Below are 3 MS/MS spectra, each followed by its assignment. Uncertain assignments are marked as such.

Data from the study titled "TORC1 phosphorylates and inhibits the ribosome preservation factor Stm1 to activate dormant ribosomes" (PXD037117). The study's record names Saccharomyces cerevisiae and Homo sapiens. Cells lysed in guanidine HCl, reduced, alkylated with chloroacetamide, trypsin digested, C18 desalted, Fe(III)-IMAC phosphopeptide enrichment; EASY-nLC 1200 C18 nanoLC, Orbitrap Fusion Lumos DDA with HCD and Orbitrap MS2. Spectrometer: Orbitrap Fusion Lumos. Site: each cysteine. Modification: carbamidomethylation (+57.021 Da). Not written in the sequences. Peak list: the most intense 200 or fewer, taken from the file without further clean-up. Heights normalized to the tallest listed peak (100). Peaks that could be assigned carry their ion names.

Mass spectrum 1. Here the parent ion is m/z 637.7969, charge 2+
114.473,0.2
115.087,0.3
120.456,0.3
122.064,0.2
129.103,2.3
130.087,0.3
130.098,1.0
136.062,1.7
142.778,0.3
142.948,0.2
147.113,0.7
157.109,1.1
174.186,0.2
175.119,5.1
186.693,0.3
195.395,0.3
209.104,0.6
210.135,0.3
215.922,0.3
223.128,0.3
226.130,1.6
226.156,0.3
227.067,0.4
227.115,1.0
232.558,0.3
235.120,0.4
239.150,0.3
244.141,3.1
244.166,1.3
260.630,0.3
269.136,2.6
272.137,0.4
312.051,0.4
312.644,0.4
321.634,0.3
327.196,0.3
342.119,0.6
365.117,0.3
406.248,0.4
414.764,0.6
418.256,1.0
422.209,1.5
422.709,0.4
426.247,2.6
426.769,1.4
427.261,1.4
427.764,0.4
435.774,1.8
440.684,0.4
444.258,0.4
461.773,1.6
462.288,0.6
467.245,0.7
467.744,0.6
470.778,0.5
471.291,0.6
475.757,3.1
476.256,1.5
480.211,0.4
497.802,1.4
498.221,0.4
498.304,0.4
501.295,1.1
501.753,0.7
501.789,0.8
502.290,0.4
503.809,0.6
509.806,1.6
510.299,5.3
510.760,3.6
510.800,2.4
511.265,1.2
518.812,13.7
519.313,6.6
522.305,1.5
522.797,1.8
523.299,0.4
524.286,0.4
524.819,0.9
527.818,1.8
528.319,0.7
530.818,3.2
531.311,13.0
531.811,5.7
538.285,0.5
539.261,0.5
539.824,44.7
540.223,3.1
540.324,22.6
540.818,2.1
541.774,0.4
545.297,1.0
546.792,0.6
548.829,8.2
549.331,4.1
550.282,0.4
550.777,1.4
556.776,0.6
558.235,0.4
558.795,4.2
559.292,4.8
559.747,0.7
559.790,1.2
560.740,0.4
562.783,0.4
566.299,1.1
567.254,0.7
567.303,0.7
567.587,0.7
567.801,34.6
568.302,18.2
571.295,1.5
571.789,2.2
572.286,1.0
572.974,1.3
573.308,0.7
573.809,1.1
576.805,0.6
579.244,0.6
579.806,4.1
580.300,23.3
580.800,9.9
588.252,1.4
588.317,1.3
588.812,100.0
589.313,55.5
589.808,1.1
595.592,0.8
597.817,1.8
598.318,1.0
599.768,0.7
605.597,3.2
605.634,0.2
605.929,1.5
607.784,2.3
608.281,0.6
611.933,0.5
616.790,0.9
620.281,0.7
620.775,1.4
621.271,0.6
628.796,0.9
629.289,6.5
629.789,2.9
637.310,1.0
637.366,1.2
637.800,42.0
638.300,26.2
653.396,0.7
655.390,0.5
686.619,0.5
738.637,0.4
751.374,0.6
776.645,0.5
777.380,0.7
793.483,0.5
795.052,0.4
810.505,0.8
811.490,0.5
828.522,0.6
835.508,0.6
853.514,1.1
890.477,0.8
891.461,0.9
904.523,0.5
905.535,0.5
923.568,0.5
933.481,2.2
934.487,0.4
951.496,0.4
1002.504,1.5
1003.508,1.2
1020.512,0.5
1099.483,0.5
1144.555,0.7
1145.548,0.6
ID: not identified

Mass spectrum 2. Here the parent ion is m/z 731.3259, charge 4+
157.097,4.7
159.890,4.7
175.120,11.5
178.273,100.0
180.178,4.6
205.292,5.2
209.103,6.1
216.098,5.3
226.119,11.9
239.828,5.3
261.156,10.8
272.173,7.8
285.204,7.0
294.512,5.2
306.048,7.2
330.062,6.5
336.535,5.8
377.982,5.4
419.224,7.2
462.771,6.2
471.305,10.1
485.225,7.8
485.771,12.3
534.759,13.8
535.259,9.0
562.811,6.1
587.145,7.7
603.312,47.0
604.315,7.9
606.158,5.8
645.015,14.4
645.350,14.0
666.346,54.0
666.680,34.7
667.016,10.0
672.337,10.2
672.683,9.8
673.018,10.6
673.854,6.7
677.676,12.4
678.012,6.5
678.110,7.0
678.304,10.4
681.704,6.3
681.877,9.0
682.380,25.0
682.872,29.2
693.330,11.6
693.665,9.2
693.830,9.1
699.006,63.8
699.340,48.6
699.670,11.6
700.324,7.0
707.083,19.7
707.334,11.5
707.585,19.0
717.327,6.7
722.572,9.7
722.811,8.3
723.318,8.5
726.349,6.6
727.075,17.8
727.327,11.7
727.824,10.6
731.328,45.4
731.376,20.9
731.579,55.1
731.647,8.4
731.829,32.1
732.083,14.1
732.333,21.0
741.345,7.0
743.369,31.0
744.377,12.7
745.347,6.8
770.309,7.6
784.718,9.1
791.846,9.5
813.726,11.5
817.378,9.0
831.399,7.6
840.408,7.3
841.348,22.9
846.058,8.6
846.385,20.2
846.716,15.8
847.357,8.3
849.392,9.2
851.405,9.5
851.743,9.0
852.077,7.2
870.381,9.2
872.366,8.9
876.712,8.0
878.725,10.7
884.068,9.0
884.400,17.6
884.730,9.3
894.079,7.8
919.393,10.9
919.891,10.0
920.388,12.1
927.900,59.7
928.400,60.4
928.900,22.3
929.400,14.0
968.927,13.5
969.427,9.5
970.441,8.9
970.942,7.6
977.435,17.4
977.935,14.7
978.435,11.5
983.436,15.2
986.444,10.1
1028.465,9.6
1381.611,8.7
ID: no peptide assigned

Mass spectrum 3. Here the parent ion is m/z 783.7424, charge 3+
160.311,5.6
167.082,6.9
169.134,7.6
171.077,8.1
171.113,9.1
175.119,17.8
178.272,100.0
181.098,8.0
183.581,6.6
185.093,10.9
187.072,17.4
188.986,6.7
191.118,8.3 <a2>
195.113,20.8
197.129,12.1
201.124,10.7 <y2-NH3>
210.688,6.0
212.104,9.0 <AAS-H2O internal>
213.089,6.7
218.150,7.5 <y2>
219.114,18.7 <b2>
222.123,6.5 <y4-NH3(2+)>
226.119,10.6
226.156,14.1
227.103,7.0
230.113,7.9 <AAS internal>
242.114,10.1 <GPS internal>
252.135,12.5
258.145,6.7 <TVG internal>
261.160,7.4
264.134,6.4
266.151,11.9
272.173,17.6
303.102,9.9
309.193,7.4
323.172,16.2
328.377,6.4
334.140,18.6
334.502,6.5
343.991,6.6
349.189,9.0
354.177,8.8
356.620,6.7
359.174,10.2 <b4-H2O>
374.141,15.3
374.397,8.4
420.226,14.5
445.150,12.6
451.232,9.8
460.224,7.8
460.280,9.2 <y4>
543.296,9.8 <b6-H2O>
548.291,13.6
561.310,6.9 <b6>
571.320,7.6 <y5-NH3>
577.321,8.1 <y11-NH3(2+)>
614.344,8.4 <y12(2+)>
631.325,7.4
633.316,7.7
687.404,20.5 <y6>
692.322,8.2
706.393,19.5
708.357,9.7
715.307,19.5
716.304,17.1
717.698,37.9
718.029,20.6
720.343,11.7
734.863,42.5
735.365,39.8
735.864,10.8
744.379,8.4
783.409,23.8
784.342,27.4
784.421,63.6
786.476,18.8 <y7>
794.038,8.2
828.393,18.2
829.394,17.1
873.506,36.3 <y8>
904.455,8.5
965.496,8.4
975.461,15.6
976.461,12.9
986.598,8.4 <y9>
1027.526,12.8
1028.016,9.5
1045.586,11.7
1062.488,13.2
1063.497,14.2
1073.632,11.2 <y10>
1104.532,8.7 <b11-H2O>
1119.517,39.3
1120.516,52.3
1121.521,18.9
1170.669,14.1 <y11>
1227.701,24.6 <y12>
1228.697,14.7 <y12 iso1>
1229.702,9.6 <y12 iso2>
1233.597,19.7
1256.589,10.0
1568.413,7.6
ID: FAASALPS(ph)PTVGPSLSVVQLEAK [85%] or FAAS(ph)ALPSPTVGPSLSVVQLEAK [10%] or FAASALPSPT(ph)VGPSLSVVQLEAK [5%]
The fragments leave the site open.